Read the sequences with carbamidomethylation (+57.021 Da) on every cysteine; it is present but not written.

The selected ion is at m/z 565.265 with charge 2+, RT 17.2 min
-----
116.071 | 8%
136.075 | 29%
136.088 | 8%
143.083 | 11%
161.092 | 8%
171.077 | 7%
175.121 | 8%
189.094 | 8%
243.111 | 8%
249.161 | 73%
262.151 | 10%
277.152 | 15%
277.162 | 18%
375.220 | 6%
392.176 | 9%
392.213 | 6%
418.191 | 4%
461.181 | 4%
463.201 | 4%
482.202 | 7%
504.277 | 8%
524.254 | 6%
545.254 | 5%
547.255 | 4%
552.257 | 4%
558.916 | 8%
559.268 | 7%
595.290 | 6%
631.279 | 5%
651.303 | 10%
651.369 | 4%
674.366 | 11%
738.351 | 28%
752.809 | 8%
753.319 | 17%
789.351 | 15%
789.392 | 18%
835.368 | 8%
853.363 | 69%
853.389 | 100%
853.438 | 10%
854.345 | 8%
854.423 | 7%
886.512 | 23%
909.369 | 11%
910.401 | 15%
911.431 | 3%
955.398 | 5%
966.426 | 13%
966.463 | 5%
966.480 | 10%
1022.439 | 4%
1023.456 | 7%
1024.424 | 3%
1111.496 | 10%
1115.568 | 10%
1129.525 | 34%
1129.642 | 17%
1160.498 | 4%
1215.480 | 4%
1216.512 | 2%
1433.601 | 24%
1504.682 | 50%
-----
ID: YLDSM(ox)EISR (prob. 99%)
Mods: oxidation on M5; Calculated mass: 1128.5121 Da; Intensity explained: 32%; Protein: CWH43-like N-terminal domain-containing protein (T265_03529, A0A075A2Y1); Location: 245-253; Taxon: Opisthorchis viverrini; Measured neutral mass: 1128.515 Da
Peak identities:
-----
116.071 | 8% none
136.075 | 29% imm(Y)
136.088 | 8% none
143.083 | 11% none
161.092 | 8% none
171.077 | 7% none
175.121 | 8% y1
189.094 | 8% none
243.111 | 8% none
249.161 | 73% a2
262.151 | 10% y2
277.152 | 15% b2
277.162 | 18% none
375.220 | 6% none
392.176 | 9% b3
392.213 | 6% none
418.191 | 4% y7-H2O^2
461.181 | 4% none
463.201 | 4% none
482.202 | 7% none
504.277 | 8% y4
524.254 | 6% none
545.254 | 5% none
547.255 | 4% none
552.257 | 4% none
558.916 | 8% none
559.268 | 7% none
595.290 | 6% none
631.279 | 5% none
651.303 | 10% y5
651.369 | 4% none
674.366 | 11% none
738.351 | 28% y6
752.809 | 8% none
753.319 | 17% none
789.351 | 15% none
789.392 | 18% none
835.368 | 8% y7-H2O
853.363 | 69% y7
853.389 | 100% none
853.438 | 10% none
854.345 | 8% none
854.423 | 7% none
886.512 | 23% none
909.369 | 11% none
910.401 | 15% none
911.431 | 3% none
955.398 | 5% b8
966.426 | 13% none
966.463 | 5% y8
966.480 | 10% none
1022.439 | 4% none
1023.456 | 7% none
1024.424 | 3% none
1111.496 | 10% none
1115.568 | 10% none
1129.525 | 34% none
1129.642 | 17% none
1160.498 | 4% none
1215.480 | 4% none
1216.512 | 2% none
1433.601 | 24% none
1504.682 | 50% none
-----

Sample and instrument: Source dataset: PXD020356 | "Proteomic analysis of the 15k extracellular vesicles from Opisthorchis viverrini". Organism: Opisthorchis viverrini. Recorded for this sample: material: extracellular vesicles pelleting at 15,000 g (microvesicles); extract: EV cargo (luminal) proteins. The proteins were cleaved with trypsin. Note that the instrument was TripleTOF 6600.